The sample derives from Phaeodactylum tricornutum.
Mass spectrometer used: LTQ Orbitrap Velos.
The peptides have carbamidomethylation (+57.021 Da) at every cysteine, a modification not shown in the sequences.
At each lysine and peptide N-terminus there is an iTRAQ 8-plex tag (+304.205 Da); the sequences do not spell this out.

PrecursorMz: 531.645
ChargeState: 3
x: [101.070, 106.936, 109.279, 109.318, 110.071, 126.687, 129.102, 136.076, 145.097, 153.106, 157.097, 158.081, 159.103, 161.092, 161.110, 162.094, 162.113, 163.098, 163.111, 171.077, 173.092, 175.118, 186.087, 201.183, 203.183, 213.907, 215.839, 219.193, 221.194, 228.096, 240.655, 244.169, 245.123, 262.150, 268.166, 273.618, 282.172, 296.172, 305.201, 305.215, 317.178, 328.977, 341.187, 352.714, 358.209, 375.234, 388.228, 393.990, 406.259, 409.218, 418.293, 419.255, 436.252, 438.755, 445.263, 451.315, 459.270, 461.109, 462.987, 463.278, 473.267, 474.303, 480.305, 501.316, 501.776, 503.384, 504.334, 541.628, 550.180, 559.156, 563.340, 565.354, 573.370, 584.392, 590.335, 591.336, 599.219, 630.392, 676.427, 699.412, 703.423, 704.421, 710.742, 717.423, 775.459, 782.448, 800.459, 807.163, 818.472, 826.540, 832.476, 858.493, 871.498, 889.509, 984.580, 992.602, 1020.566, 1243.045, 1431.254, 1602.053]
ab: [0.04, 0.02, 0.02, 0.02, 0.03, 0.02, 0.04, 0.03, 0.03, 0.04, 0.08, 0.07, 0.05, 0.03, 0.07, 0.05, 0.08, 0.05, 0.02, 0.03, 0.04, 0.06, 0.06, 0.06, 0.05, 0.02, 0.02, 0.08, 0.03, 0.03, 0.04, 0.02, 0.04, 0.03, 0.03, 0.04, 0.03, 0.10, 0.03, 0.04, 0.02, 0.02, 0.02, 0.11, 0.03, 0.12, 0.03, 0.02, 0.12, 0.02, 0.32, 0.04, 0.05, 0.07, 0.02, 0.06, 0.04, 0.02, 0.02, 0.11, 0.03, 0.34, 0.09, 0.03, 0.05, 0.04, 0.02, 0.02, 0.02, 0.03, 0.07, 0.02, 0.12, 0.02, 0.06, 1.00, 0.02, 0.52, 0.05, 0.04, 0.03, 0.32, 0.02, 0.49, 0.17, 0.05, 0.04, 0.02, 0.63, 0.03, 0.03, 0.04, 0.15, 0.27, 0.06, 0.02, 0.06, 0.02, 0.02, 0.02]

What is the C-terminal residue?
R (arginine).

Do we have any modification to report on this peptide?
No reportable modification.

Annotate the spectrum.
101.070 [Q immonium] | 129.102 [internal GV-CO] | 145.097 [internal AT-CO] | 157.097 [internal GV] | 173.092 [internal AT] | 175.118 [y1] | 186.087 [internal GQ] | 245.123 [y2-NH3] | 262.150 [y2] | 305.215 [intact tag] | 358.209 [y3-NH3] | 375.234 [y3] | 406.259 [b1] | 436.252 [y9-H2O(2+)] | 463.278 [b2] | 474.303 [y4] | 563.340 [a3] | 573.370 [y5] | 591.336 [b3] | 630.392 [y6] | 676.427 [a4] | 699.412 [y7-H2O] | 704.421 [b4] | 717.423 [y7] | 775.459 [b5] | 800.459 [y8-H2O] | 818.472 [y8] | 858.493 [b6-H2O] | 871.498 [y9-H2O] | 889.509 [y9] | 984.580 [y10-H2O] | 1020.566 [b8]

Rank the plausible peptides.
TGQLATSGVVLSR, probability 0.99